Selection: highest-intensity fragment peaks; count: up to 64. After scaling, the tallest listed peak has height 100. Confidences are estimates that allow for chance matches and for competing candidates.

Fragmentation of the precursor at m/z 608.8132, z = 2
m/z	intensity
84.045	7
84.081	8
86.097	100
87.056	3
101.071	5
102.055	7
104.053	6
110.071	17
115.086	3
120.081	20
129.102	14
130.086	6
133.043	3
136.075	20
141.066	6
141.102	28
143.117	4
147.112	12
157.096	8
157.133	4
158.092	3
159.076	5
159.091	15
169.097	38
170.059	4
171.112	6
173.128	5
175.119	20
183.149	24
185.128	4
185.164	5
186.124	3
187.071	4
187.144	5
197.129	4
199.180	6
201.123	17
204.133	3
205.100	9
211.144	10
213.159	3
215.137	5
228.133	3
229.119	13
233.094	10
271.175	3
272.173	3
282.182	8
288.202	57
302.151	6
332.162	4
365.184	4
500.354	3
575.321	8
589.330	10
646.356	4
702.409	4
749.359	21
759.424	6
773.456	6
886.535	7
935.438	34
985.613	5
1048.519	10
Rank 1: APLWC(cam)SVDLR (medium) or APIWC(cam)SVDLR (very low)
The I/L forms fit the peaks equally well.
Identified fragments (top candidate): {"imm L/I": 86.097, "imm C(cam)": 133.043, "a2": 141.102, "y1-17": 158.092, "imm W": 159.091, "b2": 169.097, "y1": 175.119, "internal PL-28": 183.149, "internal DL-28": 201.123, "internal PL": 211.144, "internal DL": 229.119, "y2-17": 271.175, "b3": 282.182, "y2": 288.202, "y5": 589.330, "y6": 749.359, "y7": 935.438, "y8": 1048.519}

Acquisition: Sample conditions: organism: human gut metagenome; material: feces. Digestion of the proteins employed trypsin. These spectra were measured on Q Exactive HF.